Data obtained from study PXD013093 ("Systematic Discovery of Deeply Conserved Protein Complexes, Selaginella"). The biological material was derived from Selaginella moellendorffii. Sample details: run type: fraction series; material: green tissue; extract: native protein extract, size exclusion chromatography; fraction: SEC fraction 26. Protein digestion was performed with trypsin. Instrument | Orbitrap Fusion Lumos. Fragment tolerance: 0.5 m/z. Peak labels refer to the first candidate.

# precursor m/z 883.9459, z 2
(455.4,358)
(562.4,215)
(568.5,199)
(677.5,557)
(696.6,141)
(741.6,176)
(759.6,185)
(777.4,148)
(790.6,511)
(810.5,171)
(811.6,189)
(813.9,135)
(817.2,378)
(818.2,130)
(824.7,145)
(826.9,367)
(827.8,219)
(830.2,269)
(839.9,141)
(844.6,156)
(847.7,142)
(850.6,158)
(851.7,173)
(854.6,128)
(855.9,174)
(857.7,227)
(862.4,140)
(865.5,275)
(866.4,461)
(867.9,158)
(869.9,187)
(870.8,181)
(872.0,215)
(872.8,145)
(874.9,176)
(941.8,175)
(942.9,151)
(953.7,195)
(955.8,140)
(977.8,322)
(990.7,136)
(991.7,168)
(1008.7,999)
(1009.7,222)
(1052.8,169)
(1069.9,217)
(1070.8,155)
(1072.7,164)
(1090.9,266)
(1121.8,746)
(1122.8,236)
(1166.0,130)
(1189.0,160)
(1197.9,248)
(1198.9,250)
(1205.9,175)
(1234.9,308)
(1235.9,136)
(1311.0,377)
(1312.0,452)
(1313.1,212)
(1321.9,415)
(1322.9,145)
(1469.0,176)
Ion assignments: 562.4 -> y4 | 677.5 -> y5 +D | 790.6 -> y6 +I | 1008.7 -> y7 +W(diox) | 1121.8 -> y8 +L | 1234.9 -> y9 +L | 1321.9 -> y10 +S | 1469.0 -> y11 +F | 759.6 -> b7 | 977.8 -> b8 +W(diox) | 1090.9 -> b9 +I | 1205.9 -> b10 +D | 990.7 -> y7-H2O | 991.7 -> y7-NH3 | 1009.7 -> y7 isotope | 1122.8 -> y8 isotope | 1235.9 -> y9 isotope | 1322.9 -> y10 isotope
Likeliest peptide: LGQFSLLW(diox)IDQMQR
Match confidence: strong
Modifications: dioxidation on W8; Chemical formula: C79H123N21O23S; Calculated mass: 1765.8821 Da; Precursor mass error: -2.8 ppm; Backbone bonds with an ion: 8 of 13; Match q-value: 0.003; Order not shown by the fragments: L1-Q3, Q11-R14